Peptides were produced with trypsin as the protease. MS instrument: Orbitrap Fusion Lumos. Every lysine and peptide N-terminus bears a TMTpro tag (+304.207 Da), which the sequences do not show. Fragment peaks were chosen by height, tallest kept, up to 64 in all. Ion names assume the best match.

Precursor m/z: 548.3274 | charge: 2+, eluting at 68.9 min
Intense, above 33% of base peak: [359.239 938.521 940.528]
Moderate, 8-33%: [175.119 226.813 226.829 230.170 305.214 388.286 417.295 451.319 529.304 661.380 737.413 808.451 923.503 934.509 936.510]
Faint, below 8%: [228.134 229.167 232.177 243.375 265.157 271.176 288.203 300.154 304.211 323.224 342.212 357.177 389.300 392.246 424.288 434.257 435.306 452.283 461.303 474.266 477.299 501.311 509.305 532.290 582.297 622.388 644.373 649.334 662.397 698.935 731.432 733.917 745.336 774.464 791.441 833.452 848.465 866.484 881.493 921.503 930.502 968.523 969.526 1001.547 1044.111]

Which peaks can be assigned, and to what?
175.12 y1
288.20 y2
359.24 y3
474.27 y4
644.37 y6
452.28 b1
509.31 b2
622.39 b3
737.41 b4
808.45 b5
271.18 y2-NH3
342.21 y3-NH3
424.29 a1
300.15 int(IDA)
357.18 int(GIDA)
305.21 intact tag

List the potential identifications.
- FGIDALR 99%

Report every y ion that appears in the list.
y1, y2, y3, y4 and y6.